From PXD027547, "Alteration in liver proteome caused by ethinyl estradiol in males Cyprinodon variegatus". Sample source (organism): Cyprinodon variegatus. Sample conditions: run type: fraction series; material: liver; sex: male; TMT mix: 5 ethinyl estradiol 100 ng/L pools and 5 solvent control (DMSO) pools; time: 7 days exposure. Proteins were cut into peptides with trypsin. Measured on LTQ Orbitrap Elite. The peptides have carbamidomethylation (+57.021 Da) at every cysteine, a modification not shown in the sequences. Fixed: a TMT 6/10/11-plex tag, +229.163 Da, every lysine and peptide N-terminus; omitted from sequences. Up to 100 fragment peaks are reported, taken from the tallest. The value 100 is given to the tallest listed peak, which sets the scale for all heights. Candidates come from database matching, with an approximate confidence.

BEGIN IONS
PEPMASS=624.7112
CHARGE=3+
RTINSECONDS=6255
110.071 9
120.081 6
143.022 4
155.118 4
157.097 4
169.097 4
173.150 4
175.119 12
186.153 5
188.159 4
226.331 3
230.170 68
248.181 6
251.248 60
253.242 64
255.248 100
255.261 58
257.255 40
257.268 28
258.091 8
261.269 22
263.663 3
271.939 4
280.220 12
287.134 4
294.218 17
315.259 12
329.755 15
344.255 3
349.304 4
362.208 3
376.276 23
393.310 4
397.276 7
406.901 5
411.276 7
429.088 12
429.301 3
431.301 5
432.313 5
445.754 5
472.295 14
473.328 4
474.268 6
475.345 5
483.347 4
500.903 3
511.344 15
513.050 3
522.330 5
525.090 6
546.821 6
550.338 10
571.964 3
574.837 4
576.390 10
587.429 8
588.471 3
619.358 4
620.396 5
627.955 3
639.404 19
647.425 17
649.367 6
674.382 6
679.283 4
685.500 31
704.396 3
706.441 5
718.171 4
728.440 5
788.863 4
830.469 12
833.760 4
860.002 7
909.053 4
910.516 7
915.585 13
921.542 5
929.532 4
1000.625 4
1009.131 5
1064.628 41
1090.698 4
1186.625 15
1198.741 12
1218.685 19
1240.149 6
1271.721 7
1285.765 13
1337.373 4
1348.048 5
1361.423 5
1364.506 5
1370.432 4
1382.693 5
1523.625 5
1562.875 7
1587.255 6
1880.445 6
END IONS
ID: KVPCVGVSIGIER
ID confidence: 90%
Not ruled out: none found
Calculated monoisotopic mass: 1871.1068 Da; Share of listed intensity explained: 18%; Backbone bonds with an ion: 10 of 12; Neutral mass: 1871.112 Da
Peak annotations:
- 175.12: y1
- 230.17: intact tag
- 287.13: y2-NH3
- 294.22: b1++
- 472.30: b4++
- 474.27: y4
- 550.34: b6++
- 587.43: b1
- 674.38: y6
- 728.44: b10++
- 830.47: y8
- 929.53: y9
- 1186.63: y11
- 1198.74: b7
- 1285.77: b8